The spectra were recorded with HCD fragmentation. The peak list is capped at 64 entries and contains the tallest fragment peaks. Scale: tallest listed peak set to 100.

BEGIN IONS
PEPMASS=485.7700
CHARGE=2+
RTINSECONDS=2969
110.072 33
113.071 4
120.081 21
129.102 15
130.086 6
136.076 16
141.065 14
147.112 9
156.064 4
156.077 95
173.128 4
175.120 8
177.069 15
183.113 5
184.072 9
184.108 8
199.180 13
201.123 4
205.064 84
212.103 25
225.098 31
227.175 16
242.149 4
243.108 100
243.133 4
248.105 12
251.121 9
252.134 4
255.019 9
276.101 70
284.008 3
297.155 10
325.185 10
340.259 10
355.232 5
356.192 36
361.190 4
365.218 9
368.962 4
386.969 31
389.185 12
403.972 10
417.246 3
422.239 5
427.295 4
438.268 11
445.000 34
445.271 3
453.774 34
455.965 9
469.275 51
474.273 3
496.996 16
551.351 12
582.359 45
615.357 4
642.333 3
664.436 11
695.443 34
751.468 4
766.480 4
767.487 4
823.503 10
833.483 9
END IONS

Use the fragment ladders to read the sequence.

Neutral mass 969.525 Da (precursor m/z 485.7700, 2+).

y ladder (C-terminus first), start = water + proton (19.018):
y1 156.077: +137.059 = H
y2 243.108: +87.031 = S
y3 356.192: +113.084 = L/I
y4 469.275: +113.083 = L/I
y5 582.359: +113.084 = L/I
y6 695.443: +113.084 = L/I
y7 766.480: +71.037 = A
y8 823.503: +57.023 = G
MH+ minus the last y ion: 147.03 = M(+15.99)

Take a proton (1.007) as the start and read the b series from the N-terminus:
b2 205.064: +204.057 = possibly G + M(+15.99) (order not shown)
b3 276.101: +71.037 = A
b4 389.185: +113.084 = L/I
b6 615.357: +226.172 = tentatively L/I + L/I
Final b -> MH+ less water: 337.17 = a gap of unknown composition

Peptide match M[Oxidation]GALLLLSH; calc. mass 969.532 Da. These steps cannot tell L from I.

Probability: 90%
Fragment assignments: 110.072 is imm H; 141.065 is b2-CH4SO; 156.077 is y1; 173.128 is int. LS-CO; 177.069 is a2; 183.113 is int. LS-H2O; 199.180 is int. LL-CO; 201.123 is int. LS; 205.064 is b2; 212.103 is b3-CH4SO; 225.098 is y2-H2O; 227.175 is int. LL; 242.149 is int. GAL; 243.108 is y2; 248.105 is a3; 276.101 is b3; 325.185 is b4-CH4SO; 340.259 is int. LLL; 355.232 is int. GALL; 356.192 is y3; 361.190 is a4; 389.185 is b4; 438.268 is b5-CH4SO; 453.774 is parent-CH4SO++; 469.275 is y4; 551.351 is b6-CH4SO; 582.359 is y5; 615.357 is b6; 664.436 is b7-CH4SO; 695.443 is y6; 751.468 is b8-CH4SO; 766.480 is y7; 823.503 is y8